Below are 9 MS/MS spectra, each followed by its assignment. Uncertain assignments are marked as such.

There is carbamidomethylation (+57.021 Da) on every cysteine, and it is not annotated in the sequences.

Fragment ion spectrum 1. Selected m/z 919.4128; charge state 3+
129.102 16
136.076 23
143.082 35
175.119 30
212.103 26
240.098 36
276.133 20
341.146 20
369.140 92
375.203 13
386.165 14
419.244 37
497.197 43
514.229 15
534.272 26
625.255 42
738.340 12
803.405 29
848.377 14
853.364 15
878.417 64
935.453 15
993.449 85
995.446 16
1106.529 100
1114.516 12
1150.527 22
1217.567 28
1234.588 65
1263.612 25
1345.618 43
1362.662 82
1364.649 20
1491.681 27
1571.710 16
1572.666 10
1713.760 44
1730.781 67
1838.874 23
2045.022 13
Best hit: HEDPEEQTENLMPVKEESQDQNK as its M+2 isotope, probability 20%; alternatively GRGDECVFGRNAQSWSLYCSYSR as its M+1 isotope, probability 10%
Annotation, taking the likeliest candidate:
- y7, 848.38
- b4++, 240.10
- b6++, 369.14
- y1-H2O, 129.10

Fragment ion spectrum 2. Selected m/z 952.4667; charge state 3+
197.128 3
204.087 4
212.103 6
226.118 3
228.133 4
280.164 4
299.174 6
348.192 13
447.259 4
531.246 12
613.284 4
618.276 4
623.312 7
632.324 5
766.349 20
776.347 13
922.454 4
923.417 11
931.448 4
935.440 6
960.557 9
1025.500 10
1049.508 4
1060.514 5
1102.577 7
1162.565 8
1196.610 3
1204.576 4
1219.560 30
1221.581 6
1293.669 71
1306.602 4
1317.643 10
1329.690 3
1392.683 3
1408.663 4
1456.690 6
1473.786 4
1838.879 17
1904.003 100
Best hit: GEHTQNVPLSVTLATSPAQFPSADGSDK as its M+1 isotope, probability 90%
Chemical formula: C122H192N34O45
Annotation:
- y8, 776.35
- y9, 923.42
- y12, 1219.56
- y13, 1306.60
- b7, 766.35
- b12++, 632.32
- y19-NH3++, 931.45
- b4-H2O++, 204.09
- b12-H2O++, 623.31

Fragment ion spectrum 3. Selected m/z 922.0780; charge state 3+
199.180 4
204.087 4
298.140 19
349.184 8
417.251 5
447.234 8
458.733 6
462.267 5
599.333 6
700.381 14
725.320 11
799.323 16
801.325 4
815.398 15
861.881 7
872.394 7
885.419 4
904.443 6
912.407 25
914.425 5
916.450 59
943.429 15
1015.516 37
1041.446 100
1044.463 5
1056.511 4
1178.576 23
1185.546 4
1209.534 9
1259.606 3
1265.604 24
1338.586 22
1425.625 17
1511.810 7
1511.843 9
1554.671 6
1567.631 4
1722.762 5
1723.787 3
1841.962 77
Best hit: RDYCGFIEPAECSYVTDTHLSSR as its M+1 isotope, probability 99%
Chemical formula: C117H175N33O41S2
Annotation:
- y3, 349.18
- y4, 462.27
- y5, 599.33
- y6, 700.38
- y7, 815.40
- y8, 916.45
- y8++, 458.73
- y9, 1015.52
- y10, 1178.58
- y11, 1265.60
- y12, 1425.63
- y13, 1554.67
- y15, 1722.76
- y15++, 861.88
- b6, 799.32
- b7, 912.41
- b8, 1041.45
- b10, 1209.53
- b11, 1338.59
- b13-H2O, 1567.63
- int(EPA), 298.14

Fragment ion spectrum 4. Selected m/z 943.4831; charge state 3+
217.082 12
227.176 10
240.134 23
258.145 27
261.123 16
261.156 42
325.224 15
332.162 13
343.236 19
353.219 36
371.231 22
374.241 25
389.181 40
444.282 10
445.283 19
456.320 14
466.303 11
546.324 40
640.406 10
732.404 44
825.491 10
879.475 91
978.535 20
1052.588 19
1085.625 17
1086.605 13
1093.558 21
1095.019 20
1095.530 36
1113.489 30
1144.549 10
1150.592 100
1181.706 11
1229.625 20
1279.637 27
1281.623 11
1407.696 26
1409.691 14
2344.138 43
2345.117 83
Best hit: LGSILGVTLSEISEGAEGDVFWTALGGK with a sodium ion in place of a proton (+21.982 Da) (unlocalised), probability 90%
Annotation:
- y3, 261.16
- y4, 374.24
- y5, 445.28
- y6, 546.32
- y7, 732.40
- y8, 879.48
- y9, 978.54
- y10, 1093.56
- y11, 1150.59
- y12, 1279.64
- y14, 1407.70
- y21++, 1095.02
- y22++, 1144.55
- y23, 2345.12
- y24++, 1229.63
- b3, 258.15
- b4, 371.23
- b7, 640.41
- b3-H2O, 240.13
- b4-H2O, 353.22
- b5-H2O, 466.30
- a4, 343.24
- int(SE), 217.08
- int(IL), 227.18
- y21++ isotope, 1095.53

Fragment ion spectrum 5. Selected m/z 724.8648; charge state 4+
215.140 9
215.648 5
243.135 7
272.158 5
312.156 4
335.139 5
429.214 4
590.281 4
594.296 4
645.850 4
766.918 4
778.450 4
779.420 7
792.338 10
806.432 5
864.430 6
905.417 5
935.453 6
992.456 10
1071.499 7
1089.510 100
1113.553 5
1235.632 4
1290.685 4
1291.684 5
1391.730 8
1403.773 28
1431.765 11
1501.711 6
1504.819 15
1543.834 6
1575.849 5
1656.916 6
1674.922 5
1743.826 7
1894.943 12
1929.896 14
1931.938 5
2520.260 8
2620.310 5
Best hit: unidentified

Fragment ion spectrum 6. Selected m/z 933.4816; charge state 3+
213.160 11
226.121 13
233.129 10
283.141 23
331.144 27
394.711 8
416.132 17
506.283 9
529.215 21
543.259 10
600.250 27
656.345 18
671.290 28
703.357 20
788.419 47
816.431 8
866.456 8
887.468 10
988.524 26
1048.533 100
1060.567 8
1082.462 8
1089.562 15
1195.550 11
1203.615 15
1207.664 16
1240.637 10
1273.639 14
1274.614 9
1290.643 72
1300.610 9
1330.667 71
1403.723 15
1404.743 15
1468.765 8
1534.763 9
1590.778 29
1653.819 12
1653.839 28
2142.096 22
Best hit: GPYPQIPIIVEPYPGQPYPGQPHPR as its M+1 isotope, probability 80%
Annotation:
- y4, 506.28
- y7, 788.42
- y7++, 394.71
- y9, 1048.53
- y12, 1330.67
- y14, 1590.78
- y19, 2142.10
- y22++, 1240.64
- b5, 543.26
- b6, 656.35
- b11, 1207.66
- int(IV), 213.16
- int(PQ), 226.12
- int(PGQ), 283.14

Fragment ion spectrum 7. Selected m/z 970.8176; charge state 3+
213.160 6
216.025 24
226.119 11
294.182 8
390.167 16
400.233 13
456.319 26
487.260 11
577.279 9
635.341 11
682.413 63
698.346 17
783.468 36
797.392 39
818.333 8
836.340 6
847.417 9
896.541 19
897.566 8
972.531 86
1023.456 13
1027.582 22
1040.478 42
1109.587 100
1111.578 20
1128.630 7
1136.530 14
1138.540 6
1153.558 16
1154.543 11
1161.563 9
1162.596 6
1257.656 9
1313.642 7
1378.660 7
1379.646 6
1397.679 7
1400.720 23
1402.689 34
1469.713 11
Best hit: none found

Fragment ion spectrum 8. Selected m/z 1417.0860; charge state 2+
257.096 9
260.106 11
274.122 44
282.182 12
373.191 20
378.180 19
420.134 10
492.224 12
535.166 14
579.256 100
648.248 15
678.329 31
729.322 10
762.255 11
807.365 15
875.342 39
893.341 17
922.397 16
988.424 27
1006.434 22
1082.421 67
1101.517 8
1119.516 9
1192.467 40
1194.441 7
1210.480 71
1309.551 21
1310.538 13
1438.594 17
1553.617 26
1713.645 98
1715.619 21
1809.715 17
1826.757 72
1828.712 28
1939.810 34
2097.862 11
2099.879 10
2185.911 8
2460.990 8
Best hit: ICVCDSGTILCDEVQCDEVSNCAK as its M+1 isotope, probability 99%
Chemical formula: C110H182N32O45S5
Annotation:
- y3, 378.18
- y4, 492.22
- y5, 579.26
- y6, 678.33
- y7, 807.37
- y8, 922.40
- y9, 1082.42
- y10, 1210.48
- y11, 1309.55
- y12, 1438.59
- y13, 1553.62
- y14, 1713.65
- y15, 1826.76
- y16, 1939.81
- y18, 2097.86
- b2, 274.12
- b3, 373.19
- b5, 648.25
- b8, 893.34
- b9, 1006.43
- b10, 1119.52
- y10-H2O, 1192.47
- y15-NH3, 1809.72
- b8-H2O, 875.34
- b9-H2O, 988.42
- b10-H2O, 1101.52
- int(CV), 260.11
- int(CVC), 420.13
- int(CVCD), 535.17

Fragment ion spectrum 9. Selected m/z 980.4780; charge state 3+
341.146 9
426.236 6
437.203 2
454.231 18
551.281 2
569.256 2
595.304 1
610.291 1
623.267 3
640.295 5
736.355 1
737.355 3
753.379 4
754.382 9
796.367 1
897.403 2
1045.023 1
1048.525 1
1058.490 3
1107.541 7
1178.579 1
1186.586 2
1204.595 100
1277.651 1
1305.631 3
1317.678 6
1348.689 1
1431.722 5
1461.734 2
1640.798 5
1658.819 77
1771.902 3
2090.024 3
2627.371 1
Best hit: not identified

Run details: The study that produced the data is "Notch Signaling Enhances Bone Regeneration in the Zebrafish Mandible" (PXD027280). Taxonomy: Danio rerio. The study asks how Notch signaling affects bone regeneration after mandibular injury in zebrafish, using pharmacological Notch inhibition and conditional transgenic Notch stimulation. Proteomics of the regenerating mandible tissue was used to examine how Notch shapes the metabolic landscape of the callus. Peptides were produced with trypsin as the protease. The experiment used Q Exactive HF as its mass spectrometer. Peaks come from MaxQuant's processed lists, in which most multiply charged fragments are given as 1+.